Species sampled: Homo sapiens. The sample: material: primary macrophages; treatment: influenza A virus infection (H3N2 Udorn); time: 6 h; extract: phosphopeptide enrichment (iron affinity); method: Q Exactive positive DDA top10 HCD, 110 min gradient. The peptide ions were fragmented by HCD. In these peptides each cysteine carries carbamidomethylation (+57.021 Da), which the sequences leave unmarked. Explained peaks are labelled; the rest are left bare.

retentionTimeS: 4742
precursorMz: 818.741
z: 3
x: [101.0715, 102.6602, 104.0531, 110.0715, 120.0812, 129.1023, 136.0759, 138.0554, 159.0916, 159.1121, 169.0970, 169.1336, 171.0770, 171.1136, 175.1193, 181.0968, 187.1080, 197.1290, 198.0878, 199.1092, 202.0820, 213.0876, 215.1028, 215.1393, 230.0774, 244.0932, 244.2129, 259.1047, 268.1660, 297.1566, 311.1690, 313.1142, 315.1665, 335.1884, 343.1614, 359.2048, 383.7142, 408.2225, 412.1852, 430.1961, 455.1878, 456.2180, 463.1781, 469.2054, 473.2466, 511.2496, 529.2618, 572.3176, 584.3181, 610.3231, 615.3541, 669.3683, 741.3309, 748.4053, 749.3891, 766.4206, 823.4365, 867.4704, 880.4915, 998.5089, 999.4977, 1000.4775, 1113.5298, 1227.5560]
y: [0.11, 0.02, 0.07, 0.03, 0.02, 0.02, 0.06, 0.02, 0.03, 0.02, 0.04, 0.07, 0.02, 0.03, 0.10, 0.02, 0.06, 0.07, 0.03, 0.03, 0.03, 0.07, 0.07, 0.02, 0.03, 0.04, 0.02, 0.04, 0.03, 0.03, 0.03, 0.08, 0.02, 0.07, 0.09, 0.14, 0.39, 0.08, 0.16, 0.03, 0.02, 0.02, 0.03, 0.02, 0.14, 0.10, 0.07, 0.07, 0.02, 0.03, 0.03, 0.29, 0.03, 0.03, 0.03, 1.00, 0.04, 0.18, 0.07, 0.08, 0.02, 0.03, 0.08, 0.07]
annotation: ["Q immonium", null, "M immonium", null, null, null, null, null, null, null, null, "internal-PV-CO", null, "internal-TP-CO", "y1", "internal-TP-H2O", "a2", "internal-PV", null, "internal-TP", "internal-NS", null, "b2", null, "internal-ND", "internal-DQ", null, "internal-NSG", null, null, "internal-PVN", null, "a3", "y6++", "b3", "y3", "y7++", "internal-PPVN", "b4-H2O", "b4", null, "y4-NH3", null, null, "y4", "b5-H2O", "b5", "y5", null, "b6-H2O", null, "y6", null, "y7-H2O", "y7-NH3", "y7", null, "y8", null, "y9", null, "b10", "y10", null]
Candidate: VDQSVVNSGNLLNDMTPPVNPSR picked at isotope +1 (confidence 0.90)
Mods: none; Theoretical neutral mass: 2452.2016 Da; Bond coverage: 14 of 22; Order not shown by the fragments: V1-D2, V6-N10, L11-N13, P21-S22